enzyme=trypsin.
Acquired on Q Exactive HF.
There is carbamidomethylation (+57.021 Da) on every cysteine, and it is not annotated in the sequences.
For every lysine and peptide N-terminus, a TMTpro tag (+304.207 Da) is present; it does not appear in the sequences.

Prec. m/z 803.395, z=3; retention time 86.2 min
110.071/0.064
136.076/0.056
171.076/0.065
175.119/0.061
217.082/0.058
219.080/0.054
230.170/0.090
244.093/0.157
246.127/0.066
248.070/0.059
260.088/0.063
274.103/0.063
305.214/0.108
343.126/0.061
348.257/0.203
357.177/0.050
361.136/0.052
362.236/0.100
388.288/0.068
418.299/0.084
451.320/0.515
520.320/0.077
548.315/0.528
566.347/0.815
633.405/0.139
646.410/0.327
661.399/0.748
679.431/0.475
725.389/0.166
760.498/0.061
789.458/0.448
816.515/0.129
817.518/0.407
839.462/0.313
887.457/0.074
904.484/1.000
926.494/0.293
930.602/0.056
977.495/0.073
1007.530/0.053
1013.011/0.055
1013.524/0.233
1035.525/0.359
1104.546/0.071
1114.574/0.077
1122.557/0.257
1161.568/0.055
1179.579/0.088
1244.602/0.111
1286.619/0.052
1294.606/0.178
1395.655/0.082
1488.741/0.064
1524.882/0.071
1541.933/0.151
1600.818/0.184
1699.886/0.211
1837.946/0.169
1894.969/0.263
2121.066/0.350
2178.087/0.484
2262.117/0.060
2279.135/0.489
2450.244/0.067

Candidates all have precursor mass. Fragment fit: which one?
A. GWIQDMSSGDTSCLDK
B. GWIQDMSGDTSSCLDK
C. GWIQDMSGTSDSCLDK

Pick B, GWIQDMSGDTSSCLDK. Matching b and y ions: 13 for A, 18 for B and 14 for C.

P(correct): 0.99
Interpreted peaks:
- 217.082: internal-DT
- 219.080: internal-MS
- 244.093: internal-QD
- 248.070: internal-SC
- 260.088: internal-SGD
- 274.103: internal-GDT
- 305.214: whole tag
- 357.177: internal-IQD
- 361.136: internal-SGDT
- 362.236: b1
- 451.320: y1
- 520.320: a2
- 548.315: b2
- 566.347: y2
- 633.405: a3
- 661.399: b3
- 679.431: y3
- 789.458: b4
- 839.462: y4
- 887.457: b5-17
- 904.484: b5
- 926.494: y5
- 1007.530: a6
- 1013.524: y6
- 1035.525: b6
- 1104.546: b7-18
- 1114.574: y7
- 1122.557: b7
- 1161.568: b8-18
- 1179.579: b8
- 1286.619: y9
- 1294.606: b9
- 1395.655: b10